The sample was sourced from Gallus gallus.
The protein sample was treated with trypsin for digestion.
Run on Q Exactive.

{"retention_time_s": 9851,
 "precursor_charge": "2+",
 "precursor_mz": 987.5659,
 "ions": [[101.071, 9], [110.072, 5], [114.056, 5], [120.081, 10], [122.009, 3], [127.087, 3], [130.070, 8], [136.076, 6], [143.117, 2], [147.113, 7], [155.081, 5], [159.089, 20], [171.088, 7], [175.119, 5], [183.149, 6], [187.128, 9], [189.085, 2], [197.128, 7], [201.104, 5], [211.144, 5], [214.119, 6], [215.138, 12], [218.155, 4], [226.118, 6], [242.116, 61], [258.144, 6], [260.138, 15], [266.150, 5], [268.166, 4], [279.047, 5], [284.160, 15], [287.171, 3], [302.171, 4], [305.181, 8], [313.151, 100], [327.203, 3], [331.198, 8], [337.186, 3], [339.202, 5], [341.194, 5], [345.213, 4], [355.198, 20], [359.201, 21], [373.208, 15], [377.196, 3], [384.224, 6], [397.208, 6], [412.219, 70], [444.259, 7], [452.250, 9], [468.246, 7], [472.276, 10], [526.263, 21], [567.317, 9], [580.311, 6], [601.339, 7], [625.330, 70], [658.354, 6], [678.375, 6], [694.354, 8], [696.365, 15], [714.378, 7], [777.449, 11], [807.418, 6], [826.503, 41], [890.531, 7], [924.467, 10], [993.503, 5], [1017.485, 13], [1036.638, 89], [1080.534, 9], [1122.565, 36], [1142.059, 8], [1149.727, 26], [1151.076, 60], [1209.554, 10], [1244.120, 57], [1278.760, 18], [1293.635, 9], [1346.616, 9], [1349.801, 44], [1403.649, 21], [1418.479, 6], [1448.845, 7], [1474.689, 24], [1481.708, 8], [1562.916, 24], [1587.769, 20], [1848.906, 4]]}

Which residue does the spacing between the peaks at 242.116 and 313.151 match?
The gap comes to 71.035. The residue that fits is alanine (A), residue mass 71.037.

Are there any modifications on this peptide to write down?
Yes, modified as follows: acetylation on the N-terminus.

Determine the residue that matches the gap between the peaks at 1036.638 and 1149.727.
Between the peaks lies a gap of 113.089, matching leucine or isoleucine (L/I), for which the residue mass is 113.084.

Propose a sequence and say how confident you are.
{"(+42.01)-AQAVNVAELPLPQLEVLK": "99%"}

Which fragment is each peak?
147.113 -> y(1); 826.503 -> y(7); 1036.638 -> y(9); 1149.727 -> y(10); 1278.760 -> y(11); 1349.801 -> y(12); 1562.916 -> y(14); 114.056 -> b(1); 242.116 -> b(2); 313.151 -> b(3); 412.219 -> b(4); 526.263 -> b(5); 625.330 -> b(6); 696.365 -> b(7); 214.119 -> a(2); 384.224 -> a(4); 183.149 -> int. LP-CO; 211.144 -> int. LP; 226.118 -> int. PQ; 339.202 -> int. LPQ; 468.246 -> int. PQLE; 567.317 -> int. PQLEV; 101.071 -> immonium Q

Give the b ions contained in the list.
b1, b2, b3, b4, b5, b6 and b7.

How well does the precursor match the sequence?
Theoretical m/z 987.5671; mass error -1.3 ppm.

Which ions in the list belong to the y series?
y1, y7, y9, y10, y11, y12 and y14.